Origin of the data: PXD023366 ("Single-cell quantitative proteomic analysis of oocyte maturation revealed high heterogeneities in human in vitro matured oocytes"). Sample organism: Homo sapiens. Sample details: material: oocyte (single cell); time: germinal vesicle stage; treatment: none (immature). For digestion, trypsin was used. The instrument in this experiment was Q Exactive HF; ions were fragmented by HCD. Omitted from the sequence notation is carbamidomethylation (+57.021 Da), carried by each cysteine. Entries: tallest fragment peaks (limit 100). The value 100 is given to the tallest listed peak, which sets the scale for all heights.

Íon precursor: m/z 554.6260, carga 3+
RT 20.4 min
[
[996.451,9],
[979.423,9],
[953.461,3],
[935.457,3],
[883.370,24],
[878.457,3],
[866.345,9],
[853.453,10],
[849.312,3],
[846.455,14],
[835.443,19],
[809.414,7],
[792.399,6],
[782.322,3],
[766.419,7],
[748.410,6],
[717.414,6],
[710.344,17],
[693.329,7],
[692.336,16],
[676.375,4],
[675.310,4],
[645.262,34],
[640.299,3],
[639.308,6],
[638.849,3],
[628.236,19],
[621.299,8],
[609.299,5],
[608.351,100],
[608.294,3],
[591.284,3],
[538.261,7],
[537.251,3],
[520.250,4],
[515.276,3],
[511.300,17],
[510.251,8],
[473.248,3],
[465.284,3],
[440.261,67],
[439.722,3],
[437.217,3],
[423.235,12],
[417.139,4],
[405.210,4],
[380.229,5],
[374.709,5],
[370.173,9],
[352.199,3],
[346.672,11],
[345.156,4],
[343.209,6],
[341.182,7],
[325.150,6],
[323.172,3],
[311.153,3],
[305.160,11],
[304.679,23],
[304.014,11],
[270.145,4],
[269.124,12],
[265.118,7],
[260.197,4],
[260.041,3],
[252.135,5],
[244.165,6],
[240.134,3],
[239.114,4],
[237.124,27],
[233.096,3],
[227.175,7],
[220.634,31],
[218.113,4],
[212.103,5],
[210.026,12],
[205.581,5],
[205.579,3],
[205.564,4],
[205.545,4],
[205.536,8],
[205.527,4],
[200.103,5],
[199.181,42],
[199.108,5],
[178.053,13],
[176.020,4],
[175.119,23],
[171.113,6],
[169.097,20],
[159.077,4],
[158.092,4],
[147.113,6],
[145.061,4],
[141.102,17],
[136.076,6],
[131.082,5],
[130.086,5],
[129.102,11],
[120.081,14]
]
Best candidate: TPGNPATAVSGTPAPPAR, near certain
Mods: none
Precursor mass error: +1.7 ppm
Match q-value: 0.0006
Precursor neutral mass: 1660.856 Da
Ion assignments:
131.082: GT-CO internal
141.102: PA-CO internal
145.061: SG internal
158.092: y1-NH3+
159.077: GT internal
169.097: PA internal
171.113: a2+
175.119: y1+
199.108: b2+
212.103: NP internal
220.634: y4++
252.135: PAT-H2O internal
269.124: PGN internal
270.145: PAT internal
304.679: y6++
341.182: PATA internal
343.209: y3+
370.173: b4+
374.709: y8-H2O++
423.235: y4-NH3+
437.217: PGNPA internal
440.261: y4+
511.300: y5+
520.250: b6-H2O+
538.261: b6+
608.351: y6+
621.299: b7-H2O+
639.308: b7+
692.336: b8-H2O+
710.344: b8+
748.410: y8-H2O+
766.419: y8+
809.414: b9+
835.443: y9-H2O+
853.453: y9+
935.457: b11-H2O+
953.461: b11+